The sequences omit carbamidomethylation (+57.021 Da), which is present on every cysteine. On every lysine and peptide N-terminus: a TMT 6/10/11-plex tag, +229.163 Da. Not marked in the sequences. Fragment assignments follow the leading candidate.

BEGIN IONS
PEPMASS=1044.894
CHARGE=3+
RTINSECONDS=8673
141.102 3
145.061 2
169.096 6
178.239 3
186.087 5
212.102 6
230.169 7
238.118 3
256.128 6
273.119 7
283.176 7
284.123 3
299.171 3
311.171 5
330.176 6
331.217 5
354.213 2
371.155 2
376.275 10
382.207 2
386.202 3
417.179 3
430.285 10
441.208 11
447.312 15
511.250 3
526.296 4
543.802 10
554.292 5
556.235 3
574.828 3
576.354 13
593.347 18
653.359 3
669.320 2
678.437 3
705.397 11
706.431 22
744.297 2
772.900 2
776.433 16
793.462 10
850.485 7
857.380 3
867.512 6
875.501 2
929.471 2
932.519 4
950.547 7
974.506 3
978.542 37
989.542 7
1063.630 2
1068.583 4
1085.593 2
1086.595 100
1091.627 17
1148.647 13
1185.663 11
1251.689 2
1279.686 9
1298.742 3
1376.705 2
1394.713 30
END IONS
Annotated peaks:
| m/z | ion |
|---|---|
| 376.275 | y1 |
| 447.312 | y2 |
| 576.354 | y3 |
| 705.397 | y4 |
| 776.433 | y5 |
| 875.501 | y6 |
| 932.519 | y7 |
| 989.542 | y8 |
| 1086.595 | y9 |
| 543.802 | y9 2+ |
| 1185.663 | y10 |
| 1298.742 | y11 |
| 331.217 | b1 |
| 430.285 | b2 |
| 593.347 | b3 |
| 706.431 | b4 |
| 793.462 | b5 |
| 850.485 | b6 |
| 978.542 | b7 |
| 1091.627 | b8 |
| 1148.647 | b9 |
| 1279.686 | b10 |
| 1394.713 | b11 |
| 1068.583 | y9-H2O |
| 1376.705 | b11-H2O |
| 678.437 | a4 |
| 950.547 | a7 |
| 1063.630 | a8 |
| 1251.689 | a10 |
| 141.102 | int PA-CO |
| 145.061 | int SG |
| 169.096 | int PA |
| 186.087 | int GQ |
| 212.102 | int PGG |
| 238.118 | int PAS-H2O |
| 256.128 | int PAS |
| 273.119 | int SGQ |
| 284.123 | int DPA |
| 299.171 | int GQI |
| 311.171 | int VPGG |
| 371.155 | int DPAS |
| 382.207 | int PGGVA |
| 386.202 | int ISGQ |
| 417.179 | int IGMD |
| 441.208 | int PASGQ |
| 511.250 | int PGGVAE |
| 554.292 | int PASGQL |
| 230.169 | intact tag |
What it could be:
* TVYISGQIGMDPASGQLVPGGVAEEAK [confident]
Mods: only the fixed ones
Calculated mass: 3131.6578 Da

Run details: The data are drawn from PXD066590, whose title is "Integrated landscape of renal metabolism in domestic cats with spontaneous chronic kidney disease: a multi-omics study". The origin of the sample is Felis catus. Sample conditions: material: kidney cortex. The proteins had been digested by trypsin. Run on Orbitrap Fusion Lumos.